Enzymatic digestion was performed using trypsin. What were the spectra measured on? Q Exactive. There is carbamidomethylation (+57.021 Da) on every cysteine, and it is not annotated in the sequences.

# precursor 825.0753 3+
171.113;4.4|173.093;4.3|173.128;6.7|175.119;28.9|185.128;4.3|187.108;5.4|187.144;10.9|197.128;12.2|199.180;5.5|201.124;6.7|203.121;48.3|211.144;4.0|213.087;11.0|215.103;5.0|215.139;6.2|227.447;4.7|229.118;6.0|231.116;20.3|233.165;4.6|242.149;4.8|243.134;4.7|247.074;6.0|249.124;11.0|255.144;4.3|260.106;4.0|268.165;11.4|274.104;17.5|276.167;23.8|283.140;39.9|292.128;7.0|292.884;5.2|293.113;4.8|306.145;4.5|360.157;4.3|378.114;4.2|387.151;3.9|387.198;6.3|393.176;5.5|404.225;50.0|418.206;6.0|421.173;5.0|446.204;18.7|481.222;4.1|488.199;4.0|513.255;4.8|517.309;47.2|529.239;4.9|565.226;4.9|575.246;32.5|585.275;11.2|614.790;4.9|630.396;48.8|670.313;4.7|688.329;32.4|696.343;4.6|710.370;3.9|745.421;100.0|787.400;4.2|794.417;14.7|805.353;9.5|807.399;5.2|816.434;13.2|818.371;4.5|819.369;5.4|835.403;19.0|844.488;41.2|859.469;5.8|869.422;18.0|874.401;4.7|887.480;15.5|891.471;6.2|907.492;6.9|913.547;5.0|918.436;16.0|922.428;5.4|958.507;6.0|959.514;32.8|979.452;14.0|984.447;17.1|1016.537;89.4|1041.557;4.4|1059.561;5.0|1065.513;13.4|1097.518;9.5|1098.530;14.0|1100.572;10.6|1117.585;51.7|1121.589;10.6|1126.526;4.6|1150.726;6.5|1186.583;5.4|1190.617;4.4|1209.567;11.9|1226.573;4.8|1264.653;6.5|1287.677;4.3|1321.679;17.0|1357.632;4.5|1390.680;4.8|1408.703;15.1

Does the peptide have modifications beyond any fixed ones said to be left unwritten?
No, none.

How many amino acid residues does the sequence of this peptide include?
It contains 22 residues.

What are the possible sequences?
VMPGQYELFSGFTGDVDLIQTR, high

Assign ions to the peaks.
{"745.42": "y6", "1016.54": "y9", "1117.59": "y10", "404.23": "y3", "630.40": "y5", "203.12": "a2", "517.31": "y4", "844.49": "y7", "283.14": "int. PGQ", "959.51": "y8", "575.25": "int. PGQYE", "688.33": "int. PGQYEL", "175.12": "y1", "276.17": "y2", "231.12": "b2", "446.20": "int. PGQY", "274.10": "int. TGD", "1321.68": "y12", "918.44": "b8", "1408.70": "y13", "1065.51": "b9", "1209.57": "b11", "249.12": "int. FT", "805.35": "b7", "292.13": "int. QY", "201.12": "int. DL-28", "1264.65": "y11", "387.20": "y3-17", "215.14": "int. EL-28", "229.12": "int. DL", "393.18": "int. SGFT", "187.11": "int. DV-28", "421.17": "int. QYE", "215.10": "int. DV", "513.26": "b5", "293.11": "int. YE", "242.15": "int. IQ", "1390.68": "y13-18", "243.13": "int. EL", "696.34": "y13-17(2+)", "306.15": "int. GFT", "387.15": "int. GDVD"}

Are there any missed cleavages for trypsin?
Missed sites: 0.

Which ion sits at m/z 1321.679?
At m/z 1321.679: y12, corresponding to the last 12 residues (GFTGDVDLIQTR), charge 1+.

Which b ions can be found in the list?
b2, b5, b7, b8, b9 and b11.